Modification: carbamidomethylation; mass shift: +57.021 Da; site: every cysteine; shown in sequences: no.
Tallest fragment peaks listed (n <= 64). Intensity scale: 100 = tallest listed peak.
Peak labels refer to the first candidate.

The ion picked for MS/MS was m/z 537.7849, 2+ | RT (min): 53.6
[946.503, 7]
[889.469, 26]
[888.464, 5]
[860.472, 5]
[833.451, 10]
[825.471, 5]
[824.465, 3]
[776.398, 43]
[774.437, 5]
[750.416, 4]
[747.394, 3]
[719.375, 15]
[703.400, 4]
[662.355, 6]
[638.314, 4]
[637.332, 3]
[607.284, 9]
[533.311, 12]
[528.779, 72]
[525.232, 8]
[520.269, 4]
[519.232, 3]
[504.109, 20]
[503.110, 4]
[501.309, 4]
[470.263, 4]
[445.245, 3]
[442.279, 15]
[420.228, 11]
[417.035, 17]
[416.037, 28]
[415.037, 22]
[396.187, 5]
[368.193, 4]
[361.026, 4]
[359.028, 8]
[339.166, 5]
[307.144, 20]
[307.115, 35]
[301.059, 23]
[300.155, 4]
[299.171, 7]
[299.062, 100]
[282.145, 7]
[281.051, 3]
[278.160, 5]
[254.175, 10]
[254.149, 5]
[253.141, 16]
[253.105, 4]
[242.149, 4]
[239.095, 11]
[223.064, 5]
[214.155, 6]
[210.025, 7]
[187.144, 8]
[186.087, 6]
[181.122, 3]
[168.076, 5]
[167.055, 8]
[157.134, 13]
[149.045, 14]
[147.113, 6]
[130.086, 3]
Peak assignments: 147.113 -> y1 | 307.144 -> y2 | 420.228 -> y3 | 533.311 -> y4 | 662.355 -> y5 | 719.375 -> y6 | 776.398 -> y7 | 445.245 -> y8++ | 946.503 -> y9 | 186.087 -> b2 | 299.171 -> b3 | 130.086 -> y1-NH3 | 168.076 -> b2-H2O | 282.145 -> b3-NH3 | 339.166 -> b4-NH3 | 396.187 -> b5-NH3 | 525.232 -> b6-NH3 | 637.332 -> b7-H2O | 638.314 -> b7-NH3 | 750.416 -> b8-H2O | 528.779 -> parent-H2O++ | 300.155 -> internal GEL
Possible peptides: {"QGLGGELLCK": "very high"}
PTMs: only the fixed ones
Calculated monoisotopic mass: 1073.5539 Da
Mass error: +1.2 ppm
Backbone bonds with an ion: 9 of 9
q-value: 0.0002
Neutral mass: 1073.555 Da
Residues whose order the peaks leave open: none

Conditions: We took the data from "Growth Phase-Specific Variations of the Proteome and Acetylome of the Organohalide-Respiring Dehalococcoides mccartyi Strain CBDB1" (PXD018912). The sample comes from Dehalococcoides mccartyi CBDB1. Recorded for this sample: strain: CBDB1; material: cells; medium: carbonate-buffered synthetic medium with acetate, hydrogen and 1,2,3-trichlorobenzene. enzyme=trypsin.